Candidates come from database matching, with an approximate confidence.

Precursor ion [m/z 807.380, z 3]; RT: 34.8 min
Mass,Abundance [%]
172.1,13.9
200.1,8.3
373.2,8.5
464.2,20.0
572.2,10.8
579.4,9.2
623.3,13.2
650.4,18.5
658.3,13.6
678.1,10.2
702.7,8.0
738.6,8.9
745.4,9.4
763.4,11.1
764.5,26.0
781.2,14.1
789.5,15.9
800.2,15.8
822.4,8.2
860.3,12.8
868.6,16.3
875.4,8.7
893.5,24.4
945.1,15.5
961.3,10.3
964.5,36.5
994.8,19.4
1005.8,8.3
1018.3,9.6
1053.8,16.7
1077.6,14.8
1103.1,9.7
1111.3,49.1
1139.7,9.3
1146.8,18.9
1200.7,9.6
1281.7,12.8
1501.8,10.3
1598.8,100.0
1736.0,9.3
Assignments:
* 1598.8 = y15
* 1111.3 = y21^2
* 964.5 = y9
* 764.5 = b15^2 or y7
* 893.5 = y8
* 464.2 = y4
* 1146.8 = y22^2
* 650.4 = y6
* 1053.8 = y20^2
* 868.6 = y16^2
* 800.2 = y15^2
* 1077.6 = y10
* 172.1 = a2
* 1281.7 = y12
* 572.2 = b6
* 1501.8 = y14
* 1018.3 = y19^2
* 1139.7 = b11
* 1736.0 = y16
* 579.4 = y5
* 875.4 = y8-H2O
* 200.1 = b2
* 822.4 = b8
* 702.7 = y20^3
Peptide candidates:
1) [Carbamidomethyl]-AADADAIHPGYGFLAENADFAAR, 55%
2) AAD[Carbamidomethyl]ADAIHPGYGFLAENADFAAR, 10%
Neutral mass: 2419.118 Da

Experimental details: Recorded for this sample: run type: fraction series; organism: Candidatus Nanohaloarchaeum antarcticus with Halorubrum lacusprofundi (enrichment co-culture); material: cells (whole cell protein extract); extract: SDS-PAGE gel slice, in-gel trypsin digest; fraction: gel slice 95-175 kDa. Protease for the digest: trypsin. Measurements were performed with Orbitrap Fusion Lumos as the instrument. Fragments were measured at unit resolution, so match them within 0.5 m/z.